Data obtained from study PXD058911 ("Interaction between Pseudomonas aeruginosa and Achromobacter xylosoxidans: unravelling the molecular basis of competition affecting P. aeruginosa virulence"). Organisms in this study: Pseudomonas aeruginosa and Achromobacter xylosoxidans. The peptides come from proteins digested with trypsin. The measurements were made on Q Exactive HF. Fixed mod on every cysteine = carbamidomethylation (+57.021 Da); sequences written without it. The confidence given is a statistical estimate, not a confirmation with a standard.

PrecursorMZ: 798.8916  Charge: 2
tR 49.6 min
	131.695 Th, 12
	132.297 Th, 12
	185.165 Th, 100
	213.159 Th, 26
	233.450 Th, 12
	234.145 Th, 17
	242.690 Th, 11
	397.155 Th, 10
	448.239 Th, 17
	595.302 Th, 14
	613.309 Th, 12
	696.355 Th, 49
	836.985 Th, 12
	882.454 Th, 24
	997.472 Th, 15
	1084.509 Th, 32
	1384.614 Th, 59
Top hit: VIGGGESDSVTFDVSK - very high, 99%
Mods: none
Theoretical neutral mass: 1595.7679 Da
Error: +0.5 ppm
Residues the ladder does not order: V1-I2, G3-E6, S9-V10, D13-V14, S15-K16
Assignments: 234.15 y2, 448.24 y4, 595.30 y5, 696.36 y6, 882.45 y8, 997.47 y9, 1084.51 y10, 1384.61 y14, 213.16 b2, 185.17 a2